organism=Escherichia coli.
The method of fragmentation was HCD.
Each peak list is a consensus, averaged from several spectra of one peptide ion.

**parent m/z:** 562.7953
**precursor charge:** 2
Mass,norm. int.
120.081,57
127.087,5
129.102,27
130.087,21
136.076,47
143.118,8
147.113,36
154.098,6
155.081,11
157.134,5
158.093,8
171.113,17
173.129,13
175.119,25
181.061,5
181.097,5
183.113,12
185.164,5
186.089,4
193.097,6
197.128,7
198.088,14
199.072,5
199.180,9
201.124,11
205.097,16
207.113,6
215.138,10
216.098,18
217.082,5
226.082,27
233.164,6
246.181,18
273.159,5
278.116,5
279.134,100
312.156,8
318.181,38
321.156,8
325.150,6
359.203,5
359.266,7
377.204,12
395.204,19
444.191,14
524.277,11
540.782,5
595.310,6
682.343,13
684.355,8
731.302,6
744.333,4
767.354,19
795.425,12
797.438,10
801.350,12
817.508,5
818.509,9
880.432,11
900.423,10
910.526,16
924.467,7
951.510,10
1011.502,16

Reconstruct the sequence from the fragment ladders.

The neutral mass is 1123.576 Da for the 2+ precursor at m/z 562.7953.

y ladder (C-terminus first), start = water + proton (19.018):
y1 147.113: +128.095 = K
y3 377.204: +230.091 = a gap that fits E + T, or M + V (order open)
y4 524.277: +147.073 = F
y5 595.310: +71.033 = A
y6 682.343: +87.033 = S
y7 795.425: +113.082 = L/I
y8 924.467: +129.042 = E
y9 1011.502: +87.035 = S
Difference between MH+ and the last y ion: 113.08 = L/I

Result: LSELSAF[230.091]K, incomplete where a mass is shown. L is written for L/I.

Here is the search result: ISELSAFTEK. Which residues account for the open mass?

TE weighs 230.090, for the gap of 230.091.
Its calculated mass is 1123.576 Da, and the precursor gives 1123.576.

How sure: 99%
Peaks accounted for: 120.081 [Imm-F], 147.113 [y1], 129.102 [y1-H2O], 130.087 [y1-NH3], 1011.502 [y9], 682.343 [y6], 173.129 [a2], 183.113 [b2-H2O], 377.204 [y3], 795.425 [y7], 524.277 [y4], 201.124 [b2], 312.156 [b3-H2O], 924.467 [y8], 595.310 [y5]